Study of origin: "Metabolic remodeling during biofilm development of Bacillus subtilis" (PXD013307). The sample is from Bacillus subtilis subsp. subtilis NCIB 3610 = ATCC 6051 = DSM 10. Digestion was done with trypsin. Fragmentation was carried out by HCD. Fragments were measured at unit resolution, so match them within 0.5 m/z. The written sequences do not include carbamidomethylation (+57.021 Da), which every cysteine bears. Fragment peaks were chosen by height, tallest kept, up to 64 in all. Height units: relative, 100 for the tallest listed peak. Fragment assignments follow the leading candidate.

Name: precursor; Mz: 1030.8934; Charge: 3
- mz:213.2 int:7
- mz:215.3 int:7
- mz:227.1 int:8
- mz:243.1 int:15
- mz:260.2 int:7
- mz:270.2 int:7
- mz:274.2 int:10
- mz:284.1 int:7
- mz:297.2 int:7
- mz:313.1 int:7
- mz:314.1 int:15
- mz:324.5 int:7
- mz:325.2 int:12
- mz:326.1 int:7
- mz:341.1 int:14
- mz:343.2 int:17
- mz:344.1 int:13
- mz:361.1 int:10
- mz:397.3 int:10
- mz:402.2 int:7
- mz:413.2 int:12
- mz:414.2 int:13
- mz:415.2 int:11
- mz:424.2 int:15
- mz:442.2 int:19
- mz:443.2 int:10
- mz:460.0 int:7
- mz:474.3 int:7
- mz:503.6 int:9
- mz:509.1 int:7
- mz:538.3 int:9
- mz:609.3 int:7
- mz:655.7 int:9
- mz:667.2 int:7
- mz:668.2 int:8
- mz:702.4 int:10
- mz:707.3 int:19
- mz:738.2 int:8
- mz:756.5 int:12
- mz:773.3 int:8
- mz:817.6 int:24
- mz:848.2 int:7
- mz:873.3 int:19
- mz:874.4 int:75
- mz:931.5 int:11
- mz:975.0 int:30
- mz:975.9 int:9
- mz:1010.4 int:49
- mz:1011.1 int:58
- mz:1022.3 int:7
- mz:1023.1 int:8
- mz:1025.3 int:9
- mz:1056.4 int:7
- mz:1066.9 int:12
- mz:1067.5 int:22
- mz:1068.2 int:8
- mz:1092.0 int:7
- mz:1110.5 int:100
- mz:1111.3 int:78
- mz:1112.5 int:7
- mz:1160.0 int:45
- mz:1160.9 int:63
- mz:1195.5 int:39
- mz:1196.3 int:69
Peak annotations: 402.2 (y4), 707.3 (y13++), 975.0 (y18++), 1010.4 (y19++ +A), 1066.9 (y20++ +I), 1110.5 (y21++ +S), 1160.0 (y22++ +V), 1195.5 (y23++ +A), 274.2 (b3 +TAT), 361.1 (b4 +S), 702.4 (b7 +VNQ), 773.3 (b8 +A), 215.3 (y2-NH3), 343.2 (b4-H2O), 442.2 (b5-H2O), 756.5 (b8-NH3), 931.5 (y17++ or a10)
Likeliest peptide: TATSVNQAVSIASDIGYPVLVRPSYVLGGR
Confidence: 99%
Lower-ranked matches: none found
Molecular formula: C137H224N38O43 | Theoretical neutral mass: 3089.6509 Da | Mass error: +2.4 ppm | Share of listed intensity explained: 35% | Bond coverage: 10 of 29 | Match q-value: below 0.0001 | From protein: Carbamoyl phosphate synthase pyrimidine-specific large chain (pyrAB, P25994) | Position in protein: 686-715 | Organism: Bacillus subtilis | Neutral mass: 3089.658 Da